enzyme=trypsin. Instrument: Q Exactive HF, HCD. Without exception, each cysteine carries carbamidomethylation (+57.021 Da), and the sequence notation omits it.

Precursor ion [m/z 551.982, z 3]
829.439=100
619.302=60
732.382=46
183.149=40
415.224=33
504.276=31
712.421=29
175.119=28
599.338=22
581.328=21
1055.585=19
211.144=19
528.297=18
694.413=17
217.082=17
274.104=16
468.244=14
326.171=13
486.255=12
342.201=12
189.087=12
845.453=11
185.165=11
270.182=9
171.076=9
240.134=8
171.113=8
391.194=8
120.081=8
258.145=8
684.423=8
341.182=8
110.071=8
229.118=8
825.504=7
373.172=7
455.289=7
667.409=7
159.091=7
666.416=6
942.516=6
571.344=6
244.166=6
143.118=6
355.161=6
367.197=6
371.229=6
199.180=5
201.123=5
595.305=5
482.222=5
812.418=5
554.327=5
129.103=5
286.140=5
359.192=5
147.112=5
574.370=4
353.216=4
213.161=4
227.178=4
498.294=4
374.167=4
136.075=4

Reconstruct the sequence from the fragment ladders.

The precursor at m/z 551.982 with charge 3+ has a neutral mass of 1652.924 Da.

The y-ion series, read from the C-terminus, with a start of 19.018 (water plus a proton):
y1 175.119: +156.101 = R
y3 391.194: +216.075 = a mass that would fit D + T, or E + S
y4 504.276: +113.082 = L/I
y5 619.302: +115.026 = D
y6 732.382: +113.080 = L/I
y7 829.439: +97.057 = P
y8 942.516: +113.077 = L/I
Remaining mass between the last y ion and MH+: 711.42 = an unassigned stretch

From the N-terminus, the b series, with one proton (1.007) as its origin:
b2 258.145: +257.138 = a mass that would fit E + K, or R + T
b3 373.172: +115.027 = D
b4 486.255: +113.083 = L/I
b5 599.338: +113.083 = L/I
b6 712.421: +113.083 = L/I
b7 825.504: +113.083 = L/I

Partial sequence: <257.138>DLLLLPLDL<216.075>R. Read L as L or I.

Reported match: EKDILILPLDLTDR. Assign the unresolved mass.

257.138: EK, 257.138 by calculation
216.075: TD, 216.075 by calculation
Its calculated mass is 1652.935 Da, and the precursor gives 1652.924.

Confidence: confident, 99%
Annotated peaks:
175.119 y(1)
183.149 internal LP-CO
189.087 internal TD-CO
201.123 internal DI-CO
211.144 internal LP
217.082 internal TD
229.118 internal DI
240.134 b(2)-H2O
258.145 b(2)
326.171 internal PLD
342.201 internal DIL
355.161 b(3)-H2O
373.172 b(3)
374.167 y(3)-NH3
391.194 y(3)
415.224 y(7)++
455.289 internal DILI
468.244 b(4)-H2O
486.255 b(4)
504.276 y(4)
571.344 a(5)
581.328 b(5)-H2O
599.338 b(5)
619.302 y(5)
684.423 a(6)
694.413 b(6)-H2O
712.421 b(6)
732.382 y(6)
812.418 y(7)-NH3
825.504 b(7)
829.439 y(7)
942.516 y(8)